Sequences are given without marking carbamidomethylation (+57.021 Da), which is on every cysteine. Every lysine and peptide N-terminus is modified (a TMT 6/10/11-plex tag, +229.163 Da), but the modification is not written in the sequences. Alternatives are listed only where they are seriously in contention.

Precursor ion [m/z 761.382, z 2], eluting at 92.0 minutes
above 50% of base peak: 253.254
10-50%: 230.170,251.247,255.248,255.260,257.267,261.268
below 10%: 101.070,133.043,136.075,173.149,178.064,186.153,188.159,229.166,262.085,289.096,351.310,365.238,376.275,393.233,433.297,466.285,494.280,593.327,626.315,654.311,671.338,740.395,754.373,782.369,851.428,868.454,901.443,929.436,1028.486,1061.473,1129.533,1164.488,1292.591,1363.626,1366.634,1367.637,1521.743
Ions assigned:
376.275 y1
433.297 y2
593.327 y3
740.395 y4
868.454 y5
1028.486 y6
1129.533 y7
393.233 b1
494.280 b2
654.311 b3
782.369 b4
929.436 b5
851.428 y5-NH3
365.238 a1
466.285 a2
626.315 a3
754.373 a4
901.443 a5
101.070 imm(Q)
133.043 imm(C(cam))
136.075 imm(Y)
230.170 tag ion
Proposed peptides:
1. YTCQFCGK (0.99)
Modified residues: only the fixed ones
Molecular formula: C61[13C]8H106N14[15N]2O18S2
Calculated mass: 1520.7522 Da
Intensity explained: 34%
Bond coverage: 7 of 7
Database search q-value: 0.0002
Neutral mass: 1520.749 Da

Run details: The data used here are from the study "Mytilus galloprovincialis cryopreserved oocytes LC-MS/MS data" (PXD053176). The origin of the sample is Mytilus galloprovincialis. Proteins were subjected to digestion with trypsin. Mass spectrometer: LTQ Orbitrap Elite.